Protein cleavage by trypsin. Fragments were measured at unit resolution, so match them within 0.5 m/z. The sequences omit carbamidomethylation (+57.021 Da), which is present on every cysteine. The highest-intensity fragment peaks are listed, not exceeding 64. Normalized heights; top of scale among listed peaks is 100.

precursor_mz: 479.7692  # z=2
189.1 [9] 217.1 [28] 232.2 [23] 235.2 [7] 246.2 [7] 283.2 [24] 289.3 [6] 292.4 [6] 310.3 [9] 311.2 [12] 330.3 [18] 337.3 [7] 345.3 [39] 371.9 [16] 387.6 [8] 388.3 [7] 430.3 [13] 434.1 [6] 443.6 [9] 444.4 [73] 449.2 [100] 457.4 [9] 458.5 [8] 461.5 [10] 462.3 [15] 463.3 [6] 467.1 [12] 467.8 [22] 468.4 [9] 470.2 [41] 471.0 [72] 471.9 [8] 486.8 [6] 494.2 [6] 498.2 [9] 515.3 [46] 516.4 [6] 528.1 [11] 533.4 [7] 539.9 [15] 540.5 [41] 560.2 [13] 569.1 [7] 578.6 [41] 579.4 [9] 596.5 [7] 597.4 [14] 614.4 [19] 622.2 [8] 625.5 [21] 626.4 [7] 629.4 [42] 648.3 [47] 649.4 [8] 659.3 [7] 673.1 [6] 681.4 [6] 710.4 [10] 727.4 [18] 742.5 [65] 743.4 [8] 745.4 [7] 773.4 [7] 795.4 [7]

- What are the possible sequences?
  SELNAVIGR
Certainty: 99%

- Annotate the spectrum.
  - y2, 232.2
- y3, 345.3
- y4, 444.4
- y6, 629.4
- y7, 742.5
- y7 2+, 371.9
- b2, 217.1
- b3, 330.3
- b6, 614.4
- b7, 727.4
- b5-NH3, 498.2
- b6-NH3, 597.4
- b7-NH3, 710.4
- a2, 189.1
- y5 or b5, 515.3
- precursor-H2O 2+, 471.0
- y7 isotope, 743.4

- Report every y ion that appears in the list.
  y2, y3, y4, y6 and y7.